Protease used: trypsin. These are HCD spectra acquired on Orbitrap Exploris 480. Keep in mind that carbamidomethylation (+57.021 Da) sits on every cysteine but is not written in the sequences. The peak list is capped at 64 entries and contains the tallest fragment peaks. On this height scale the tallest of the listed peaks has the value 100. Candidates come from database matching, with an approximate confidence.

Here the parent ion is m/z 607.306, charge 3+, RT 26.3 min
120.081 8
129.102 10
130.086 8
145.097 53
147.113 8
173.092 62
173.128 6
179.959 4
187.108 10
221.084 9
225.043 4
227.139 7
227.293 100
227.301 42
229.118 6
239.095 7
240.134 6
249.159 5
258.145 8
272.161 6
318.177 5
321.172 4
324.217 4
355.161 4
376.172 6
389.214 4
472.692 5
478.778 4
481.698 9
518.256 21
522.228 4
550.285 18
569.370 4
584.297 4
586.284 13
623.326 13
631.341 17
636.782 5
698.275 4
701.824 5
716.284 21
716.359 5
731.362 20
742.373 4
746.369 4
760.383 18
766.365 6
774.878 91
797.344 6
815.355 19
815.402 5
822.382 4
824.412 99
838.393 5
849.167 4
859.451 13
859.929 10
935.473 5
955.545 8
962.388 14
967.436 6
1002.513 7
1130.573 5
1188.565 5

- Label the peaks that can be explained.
  129.102 [y1-18]; 130.086 [y1-17]; 145.097 [a2]; 147.113 [y1]; 173.092 [b2]; 187.108 [int. VS]; 229.118 [int. EV]; 258.145 [y2-17]; 272.161 [b3]; 389.214 [y3]; 518.256 [y4]; 623.326 [y10^2]; 731.362 [y12^2]; 746.369 [y6]; 766.365 [y13-17^2]; 774.878 [y13^2]; 815.402 [y14-18^2]; 824.412 [y14^2]; 859.929 [y15^2]

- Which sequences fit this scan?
  TAVSSELRTEVEENQK - almost certain
Another precursor seems to contribute: EERGDEVM[+15.9949]VELAENGK [z=3] - 318.177 [y3]; 631.341 [y6]; 716.284 [b6]; 760.383 [y7]; 815.355 [b7]; 859.451 [y8]; 962.388 [b8]